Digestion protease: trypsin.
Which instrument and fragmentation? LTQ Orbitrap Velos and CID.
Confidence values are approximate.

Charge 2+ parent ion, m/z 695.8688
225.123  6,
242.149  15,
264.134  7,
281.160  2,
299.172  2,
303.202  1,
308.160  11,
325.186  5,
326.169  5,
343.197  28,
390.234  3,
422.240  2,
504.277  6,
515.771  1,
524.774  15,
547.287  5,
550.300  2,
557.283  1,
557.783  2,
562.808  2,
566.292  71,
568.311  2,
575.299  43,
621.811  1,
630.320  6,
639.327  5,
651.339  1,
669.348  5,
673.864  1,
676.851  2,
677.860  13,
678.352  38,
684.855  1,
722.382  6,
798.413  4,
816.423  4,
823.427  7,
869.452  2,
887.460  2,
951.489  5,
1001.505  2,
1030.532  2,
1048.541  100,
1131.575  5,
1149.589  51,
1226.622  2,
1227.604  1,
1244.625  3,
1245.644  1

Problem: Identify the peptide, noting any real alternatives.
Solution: IQTPQTFANSGVK (very high)

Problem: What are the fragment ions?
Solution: [(303.202, "y3"), (390.234, "y4"), (504.277, "y5"), (722.382, "y7"), (823.427, "y8"), (951.489, "y9"), (1048.541, "y10"), (524.774, "y10^2"), (1149.589, "y11"), (575.299, "y11^2"), (639.327, "y12^2"), (242.149, "b2"), (343.197, "b3"), (568.311, "b5"), (816.423, "b7"), (887.460, "b8"), (1001.505, "b9"), (1244.625, "b12"), (1030.532, "y10-18"), (515.771, "y10-18^2"), (1131.575, "y11-18"), (566.292, "y11-18^2"), (630.320, "y12-18^2"), (225.123, "b2-17"), (325.186, "b3-18"), (326.169, "b3-17"), (422.240, "b4-18"), (550.300, "b5-18"), (651.339, "b6-18"), (798.413, "b7-18"), (869.452, "b8-18"), (1226.622, "b12-18"), (1227.604, "b12-17")]